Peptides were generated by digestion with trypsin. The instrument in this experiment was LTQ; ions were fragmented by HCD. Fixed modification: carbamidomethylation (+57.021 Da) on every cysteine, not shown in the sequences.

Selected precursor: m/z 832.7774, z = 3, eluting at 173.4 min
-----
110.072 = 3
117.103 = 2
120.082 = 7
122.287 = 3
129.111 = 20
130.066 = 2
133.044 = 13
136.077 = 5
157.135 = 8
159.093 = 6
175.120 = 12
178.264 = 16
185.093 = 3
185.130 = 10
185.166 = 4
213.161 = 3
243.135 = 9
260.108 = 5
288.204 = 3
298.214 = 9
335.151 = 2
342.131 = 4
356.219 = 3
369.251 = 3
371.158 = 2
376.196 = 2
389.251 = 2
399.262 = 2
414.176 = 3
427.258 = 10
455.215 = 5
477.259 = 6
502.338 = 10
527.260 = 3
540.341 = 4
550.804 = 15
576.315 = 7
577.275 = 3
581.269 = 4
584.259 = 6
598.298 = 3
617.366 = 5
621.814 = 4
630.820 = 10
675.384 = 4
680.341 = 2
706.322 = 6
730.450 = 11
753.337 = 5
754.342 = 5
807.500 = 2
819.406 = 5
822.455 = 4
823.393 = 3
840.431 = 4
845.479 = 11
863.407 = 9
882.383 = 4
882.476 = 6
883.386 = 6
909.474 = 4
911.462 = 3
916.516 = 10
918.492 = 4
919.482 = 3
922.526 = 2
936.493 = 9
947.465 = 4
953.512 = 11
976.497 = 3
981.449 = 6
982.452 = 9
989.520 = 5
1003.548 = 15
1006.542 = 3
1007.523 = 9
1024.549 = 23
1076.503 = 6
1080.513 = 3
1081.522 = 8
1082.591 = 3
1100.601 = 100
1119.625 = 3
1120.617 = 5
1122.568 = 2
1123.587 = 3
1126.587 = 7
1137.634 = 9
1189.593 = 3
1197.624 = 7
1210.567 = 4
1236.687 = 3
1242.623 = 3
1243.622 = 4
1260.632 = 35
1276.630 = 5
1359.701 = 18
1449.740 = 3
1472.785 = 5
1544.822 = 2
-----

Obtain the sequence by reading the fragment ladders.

A neutral mass of 2495.310 Da follows from the precursor at m/z 832.7774 with charge 3+.

In the y series, reading runs from the C-terminus and begins at water plus a proton (19.018):
y1 175.120: +156.102 = R
y2 288.204: +113.084 = L/I
y3 389.251: +101.047 = T
y4 502.338: +113.087 = L/I
y5 617.366: +115.028 = D
y6 730.450: +113.084 = L/I
y7 845.479: +115.029 = D
y8 916.516: +71.037 = A
y9 1003.548: +87.032 = S
y10 1100.601: +97.053 = P
y11 1260.632: +160.031 = C(+57.02)
y12 1359.701: +99.069 = V
y13 1472.785: +113.084 = L/I
Mass difference, last y ion to MH+: 1023.53 = an unassigned stretch

Take a proton (1.007) as the start and read the b series from the N-terminus:
b2 185.130: +184.123 = a gap that could be A + L/I
b3 298.214: +113.084 = L/I
b4 427.258: +129.044 = E
b5 540.341: +113.083 = L/I
b? 882.476: +342.135 = an unassigned stretch
b? 953.512: +71.036 = A
b? 1024.549: +71.037 = A
b? 1137.634: +113.085 = L/I

So far the sequence reads [184.123]LEL[342.135]AALVCPSADLDLTLR, with masses in place of the unread parts. Leu and Ile weigh the same, so both are written L.

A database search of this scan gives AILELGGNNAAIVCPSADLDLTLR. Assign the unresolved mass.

AI accounts for the 184.123 gap (calc. 184.121).
GGNN accounts for the 342.135 gap (calc. 342.129).
Its calculated mass is 2495.305 Da, and the precursor gives 2495.310.

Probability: 99%
Identified fragments: 175.12: y1, 288.20: y2, 389.25: y3, 502.34: y4, 617.37: y5, 730.45: y6, 845.48: y7, 916.52: y8, 1003.55: y9, 1100.60: y10, 550.80: y10^2+, 1260.63: y11, 630.82: y11^2+, 1359.70: y12, 1472.79: y13, 185.13: b2, 298.21: b3, 427.26: b4, 540.34: b5, 882.48: b9, 953.51: b10, 1024.55: b11, 1137.63: b12, 1082.59: y10-H2O, 1242.62: y11-H2O, 621.81: y11-H2O^2+, 1006.54: b11-H2O, 1007.52: b11-NH3, 1119.63: b12-H2O, 157.14: a2, 399.26: a4, 185.09: internal-PS, 185.17: internal-IV-CO, 213.16: internal-IV, 243.14: internal-LE, 260.11: internal-VC, 356.22: internal-ILE, 371.16: internal-PSAD, 133.04: immonium C(cam)